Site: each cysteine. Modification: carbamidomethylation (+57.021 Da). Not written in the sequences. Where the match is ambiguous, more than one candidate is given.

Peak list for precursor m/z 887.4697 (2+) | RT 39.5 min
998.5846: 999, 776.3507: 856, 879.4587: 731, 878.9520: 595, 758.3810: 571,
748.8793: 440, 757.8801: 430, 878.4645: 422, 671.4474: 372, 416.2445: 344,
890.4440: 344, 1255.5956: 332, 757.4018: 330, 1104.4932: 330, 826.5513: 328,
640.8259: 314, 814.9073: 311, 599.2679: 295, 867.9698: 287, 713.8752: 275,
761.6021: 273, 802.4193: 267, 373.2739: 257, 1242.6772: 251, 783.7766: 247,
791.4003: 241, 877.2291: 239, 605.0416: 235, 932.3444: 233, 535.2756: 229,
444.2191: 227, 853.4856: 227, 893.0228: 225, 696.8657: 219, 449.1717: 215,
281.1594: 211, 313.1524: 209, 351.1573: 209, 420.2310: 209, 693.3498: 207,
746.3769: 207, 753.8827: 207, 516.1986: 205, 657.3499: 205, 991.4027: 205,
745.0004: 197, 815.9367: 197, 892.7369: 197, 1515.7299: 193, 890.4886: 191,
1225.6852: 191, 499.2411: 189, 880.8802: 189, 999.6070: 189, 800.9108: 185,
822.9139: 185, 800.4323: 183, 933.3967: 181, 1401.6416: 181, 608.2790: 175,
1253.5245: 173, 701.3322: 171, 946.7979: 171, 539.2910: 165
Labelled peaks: 373.2739 y3 | 444.2191 b4-18 | 701.3322 b13^2 | 713.8752 y13^2 | 748.8793 b14-18^2 | 757.4018 y14^2 | 757.8801 b14^2 | 758.3810 b14^2 13C | 776.3507 b7 | 826.5513 y7 | 878.4645 prec-18^2 | 878.9520 prec-17^2 | 879.4587 prec-17^2 13C | 998.5846 y9 | 1104.4932 b10 | 1401.6416 b13
Proposed peptides:
- LFSNAQDGDRPLSILK (confidence 90%)
Explained intensity: 40%
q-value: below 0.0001
Precursor neutral mass: 1772.925 Da
Stretches of unproven order: L1-F2, N4-D7, G8-D9, P11-S13, L15-K16

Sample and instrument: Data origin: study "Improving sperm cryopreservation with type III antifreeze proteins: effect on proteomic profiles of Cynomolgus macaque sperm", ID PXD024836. Sample details: organism: Macaca fascicularis; material: sperm. Digestion enzyme: trypsin. Run on timsTOF Pro.